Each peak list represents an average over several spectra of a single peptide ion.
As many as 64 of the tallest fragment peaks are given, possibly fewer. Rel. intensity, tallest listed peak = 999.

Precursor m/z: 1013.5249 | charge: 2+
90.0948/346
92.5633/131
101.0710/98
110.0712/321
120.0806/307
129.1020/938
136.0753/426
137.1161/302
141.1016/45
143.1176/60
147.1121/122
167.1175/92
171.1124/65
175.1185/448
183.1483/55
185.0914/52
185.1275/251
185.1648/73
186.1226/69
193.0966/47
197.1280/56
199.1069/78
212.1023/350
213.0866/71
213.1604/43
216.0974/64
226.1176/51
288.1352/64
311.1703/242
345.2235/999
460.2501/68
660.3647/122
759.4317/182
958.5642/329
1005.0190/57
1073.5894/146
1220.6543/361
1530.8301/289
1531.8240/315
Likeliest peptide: KYCTPNVFDAKVTVDGLR (confidence 99%)
Molecular formula: C90H144N24O27S
Matched intensity: 59%
Bonds covered: 9 of 17
Protein match: Phosphoserine aminotransferase (serC, P23721)
Residues the ladder does not order: K1-T4, P5-V7, A10-K11, T13-V14, G16-L17
Marked peaks: 175.1185 [y(1)]; 345.2235 [y(3)]; 460.2501 [y(4)]; 660.3647 [y(6)]; 759.4317 [y(7)]; 958.5642 [y(9)]; 1073.5894 [y(10)]; 1220.6543 [y(11)]; 1530.8301 [y(14)]; 143.1176 [int. GL-CO]; 171.1124 [int. GL]; 199.1069 [int. TP]; 212.1023 [int. PN]; 311.1703 [int. PNV]; 120.0806 [imm. F]; 136.0753 [imm. Y]; 1531.8240 [y(14) 13C]

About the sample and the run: Species of origin: Escherichia coli. Fragmentation technique: HCD.